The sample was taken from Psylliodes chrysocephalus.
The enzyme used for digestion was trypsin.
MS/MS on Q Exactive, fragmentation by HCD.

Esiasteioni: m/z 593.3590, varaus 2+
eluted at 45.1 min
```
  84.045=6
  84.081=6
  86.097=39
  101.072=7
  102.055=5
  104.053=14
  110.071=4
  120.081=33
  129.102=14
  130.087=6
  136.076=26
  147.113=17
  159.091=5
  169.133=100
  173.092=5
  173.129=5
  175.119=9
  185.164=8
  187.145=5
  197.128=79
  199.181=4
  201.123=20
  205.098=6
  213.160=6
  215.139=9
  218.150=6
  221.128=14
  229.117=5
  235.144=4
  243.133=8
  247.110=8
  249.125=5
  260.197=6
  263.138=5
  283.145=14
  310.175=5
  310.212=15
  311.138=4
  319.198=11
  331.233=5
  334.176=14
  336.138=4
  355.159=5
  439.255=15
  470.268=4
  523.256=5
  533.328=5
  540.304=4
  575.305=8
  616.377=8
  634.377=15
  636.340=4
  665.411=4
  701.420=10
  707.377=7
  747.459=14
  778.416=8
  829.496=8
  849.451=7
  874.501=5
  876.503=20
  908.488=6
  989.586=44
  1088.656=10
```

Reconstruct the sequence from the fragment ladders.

The 2+ precursor ion, m/z 593.3590, has neutral mass 1184.703 Da.

y-ion ladder, read starting at the C-terminus, from H2O plus a proton (19.018):
y1 147.113: +128.095 = K
y2 218.150: +71.037 = A
y3 319.198: +101.048 = T
y5 533.328: +214.130 = tentatively L/I + T, order unknown
y6 634.377: +101.049 = T
y7 747.459: +113.082 = L/I
y8 876.503: +129.044 = E
y9 989.586: +113.083 = L/I
y10 1088.656: +99.070 = V
Whole peptide (MH+) minus the last y ion: 97.05 = P

b series | from N-terminus | start H+ (1.007):
b2 197.128: +196.121 = tentatively P + V, order unknown
b3 310.212: +113.084 = L/I
b4 439.255: +129.043 = E

What the steps support is PVLELT[gap 214.130]TAK; they leave the rest open. L = Leu or Ile.

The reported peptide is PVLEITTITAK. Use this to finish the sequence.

214.130: TI, 214.132 by calculation
The peptide's calculated mass is 1184.702 Da.

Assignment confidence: very high
Peaks accounted for: 84.045 E-H2O immonium | 84.081 K-NH3 immonium | 86.097 L/I immonium | 102.055 E immonium | 129.102 y1-H2O | 130.087 y1-NH3 | 147.113 y1 | 169.133 a2 | 173.092 TA internal | 185.164 VL-CO internal | 187.145 IT-CO internal | 197.128 b2 | 201.123 y2-NH3 | 213.160 VL internal | 215.139 IT internal | 218.150 y2 | 243.133 LE internal | 310.212 b3 | 319.198 y3 | 439.255 b4 | 533.328 y5 | 634.377 y6 | 747.459 y7 | 876.503 y8 | 989.586 y9 | 1088.656 y10